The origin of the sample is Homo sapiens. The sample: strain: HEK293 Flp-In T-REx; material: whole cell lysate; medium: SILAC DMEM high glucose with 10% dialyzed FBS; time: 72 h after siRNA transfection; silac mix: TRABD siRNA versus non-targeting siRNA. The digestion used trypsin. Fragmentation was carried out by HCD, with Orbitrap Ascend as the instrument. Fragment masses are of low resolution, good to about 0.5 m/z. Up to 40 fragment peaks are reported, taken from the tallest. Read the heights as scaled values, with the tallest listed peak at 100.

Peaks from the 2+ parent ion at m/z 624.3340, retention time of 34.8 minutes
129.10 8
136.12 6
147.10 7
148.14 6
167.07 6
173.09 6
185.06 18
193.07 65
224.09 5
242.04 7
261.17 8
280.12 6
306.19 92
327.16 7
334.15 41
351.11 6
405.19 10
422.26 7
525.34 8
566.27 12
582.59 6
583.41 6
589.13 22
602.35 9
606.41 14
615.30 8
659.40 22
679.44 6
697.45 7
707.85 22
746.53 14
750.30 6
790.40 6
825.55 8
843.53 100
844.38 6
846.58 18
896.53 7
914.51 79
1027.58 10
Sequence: [+57.0215]-YLAPSGPSGTLK
ID confidence: 80%
Precursor neutral mass: 1246.653 Da
Interpreted peaks:
129.10  y1-H2O
136.12  immonium Y
147.10  y1
193.07  a1
306.19  a2
334.15  b2
405.19  b3
422.26  y9(2+)
589.13  b5
602.35  y6
615.30  prec-H2O(2+)
659.40  y7
746.53  y8
825.55  y9-H2O
843.53  y9
844.38  y9 M+1
896.53  y10-H2O
914.51  y10
1027.58  y11